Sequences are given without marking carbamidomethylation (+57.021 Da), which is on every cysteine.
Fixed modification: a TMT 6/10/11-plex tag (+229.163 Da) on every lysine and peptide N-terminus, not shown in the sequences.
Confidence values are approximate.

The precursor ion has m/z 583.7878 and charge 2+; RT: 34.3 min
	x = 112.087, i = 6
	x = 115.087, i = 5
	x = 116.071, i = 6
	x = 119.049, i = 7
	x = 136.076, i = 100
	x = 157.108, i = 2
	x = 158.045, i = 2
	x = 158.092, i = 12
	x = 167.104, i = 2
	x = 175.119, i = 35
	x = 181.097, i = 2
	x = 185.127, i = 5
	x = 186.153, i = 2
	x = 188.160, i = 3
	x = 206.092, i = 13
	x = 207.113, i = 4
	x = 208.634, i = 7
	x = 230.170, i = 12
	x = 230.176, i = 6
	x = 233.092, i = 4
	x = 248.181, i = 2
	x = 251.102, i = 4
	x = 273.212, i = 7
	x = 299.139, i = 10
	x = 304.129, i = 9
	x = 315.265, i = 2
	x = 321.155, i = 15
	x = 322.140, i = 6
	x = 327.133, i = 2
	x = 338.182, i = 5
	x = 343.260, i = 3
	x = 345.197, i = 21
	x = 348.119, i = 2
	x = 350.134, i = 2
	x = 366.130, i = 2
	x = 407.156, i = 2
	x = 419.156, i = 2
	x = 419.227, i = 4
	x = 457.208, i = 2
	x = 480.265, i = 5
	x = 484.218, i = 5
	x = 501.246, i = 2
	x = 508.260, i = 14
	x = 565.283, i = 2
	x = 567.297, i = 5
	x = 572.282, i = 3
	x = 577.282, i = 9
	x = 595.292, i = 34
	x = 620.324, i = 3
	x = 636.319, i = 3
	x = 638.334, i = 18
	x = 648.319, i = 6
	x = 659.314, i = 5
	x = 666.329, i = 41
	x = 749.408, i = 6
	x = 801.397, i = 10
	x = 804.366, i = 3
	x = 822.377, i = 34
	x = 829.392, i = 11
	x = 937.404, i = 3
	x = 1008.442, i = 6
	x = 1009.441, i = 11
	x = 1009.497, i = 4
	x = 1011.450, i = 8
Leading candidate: DYSAYYR 99%
PTMs: only the fixed ones; Formula: C51[13C]4H76N11[15N]O16; Precursor mass error: +0.3 ppm; Bonds covered: 6 of 6; Protein match: Keratin, type I cytoskeletal 20 (KRT20, P35900); Taxon: Homo sapiens; Residues whose order the peaks leave open: none
Fragment assignments:
Imm-Y 136.076
b4 666.329
y1 175.119
b3 595.292
y6 822.377
b1 345.197
a4 638.334
y2-NH3 321.155
b2 508.260
y1-NH3 158.092
whole tag 230.170
b5 829.392
a5 801.397
YY-CO internal 299.139
YSA-H2O internal 304.129
b3-H2O 577.282
b4-H2O 648.319
Imm-R-NH3 112.087
YSA internal 322.140
a3 567.297
a2 480.265
y5 659.314
y3-NH3 484.218
y2 338.182
YS internal 251.102
YS-H2O internal 233.092
y4 572.282
y6-H2O 804.366
YY internal 327.133
y3 501.246
y1-H2O 157.108

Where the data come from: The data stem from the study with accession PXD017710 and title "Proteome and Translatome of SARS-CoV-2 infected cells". The sample was prepared from Homo sapiens. Digestion was done with trypsin. Spectra from Q Exactive HF, fragmentation method HCD.